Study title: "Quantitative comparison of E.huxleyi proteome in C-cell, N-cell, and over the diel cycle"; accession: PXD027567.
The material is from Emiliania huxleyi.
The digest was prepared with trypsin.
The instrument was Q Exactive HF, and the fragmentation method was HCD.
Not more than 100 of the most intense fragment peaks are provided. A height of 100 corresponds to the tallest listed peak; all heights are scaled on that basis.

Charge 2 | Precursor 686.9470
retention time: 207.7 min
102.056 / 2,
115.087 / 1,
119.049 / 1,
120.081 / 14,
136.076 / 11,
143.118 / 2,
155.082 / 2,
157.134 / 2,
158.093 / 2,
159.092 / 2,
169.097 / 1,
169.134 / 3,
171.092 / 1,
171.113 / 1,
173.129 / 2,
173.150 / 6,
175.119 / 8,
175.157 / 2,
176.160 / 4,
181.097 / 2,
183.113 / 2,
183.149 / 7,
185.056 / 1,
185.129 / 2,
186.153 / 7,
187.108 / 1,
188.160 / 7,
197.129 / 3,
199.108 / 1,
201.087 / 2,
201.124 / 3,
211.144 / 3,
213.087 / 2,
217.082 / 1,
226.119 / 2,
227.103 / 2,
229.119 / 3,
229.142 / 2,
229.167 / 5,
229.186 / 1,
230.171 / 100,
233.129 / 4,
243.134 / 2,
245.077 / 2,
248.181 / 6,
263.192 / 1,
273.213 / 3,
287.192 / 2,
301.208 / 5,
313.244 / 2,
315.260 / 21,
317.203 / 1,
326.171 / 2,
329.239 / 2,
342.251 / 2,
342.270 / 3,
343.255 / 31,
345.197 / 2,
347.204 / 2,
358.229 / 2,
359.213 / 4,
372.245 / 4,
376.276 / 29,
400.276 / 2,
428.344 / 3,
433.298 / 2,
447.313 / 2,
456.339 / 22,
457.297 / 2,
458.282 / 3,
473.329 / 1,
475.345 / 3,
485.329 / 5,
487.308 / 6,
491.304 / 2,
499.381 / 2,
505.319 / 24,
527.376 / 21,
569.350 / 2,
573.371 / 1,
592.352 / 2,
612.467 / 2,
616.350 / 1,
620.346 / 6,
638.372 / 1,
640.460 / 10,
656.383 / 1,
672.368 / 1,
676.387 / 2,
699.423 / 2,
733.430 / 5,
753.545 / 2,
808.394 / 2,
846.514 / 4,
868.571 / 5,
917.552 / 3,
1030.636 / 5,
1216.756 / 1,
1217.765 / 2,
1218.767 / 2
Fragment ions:
  376.276 y(1)
  505.319 y(2)
  620.346 y(3)
  733.430 y(4)
  846.514 y(5)
  917.552 y(6)
  1030.636 y(7)
  343.255 b(1)
  456.339 b(2)
  527.376 b(3)
  640.460 b(4)
  753.545 b(5)
  868.571 b(6)
  487.308 y(2)-H2O
  315.260 a(1)
  428.344 a(2)
  499.381 a(3)
  612.467 a(4)
  102.056 imm E
  230.171 cleaved tag
Shortlist:
  (tmt)-ILALLDEK(tmt) - near certain, 99%
Modifications: a TMT 6/10/11-plex tag on the N-terminus and a TMT 6/10/11-plex tag on K8; Molecular formula: C58[13C]8H115N11[15N]2O17; Monoisotopic mass: 1371.8743 Da; Precursor mass error: +3.7 ppm; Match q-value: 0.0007; Neutral mass: 1371.879 Da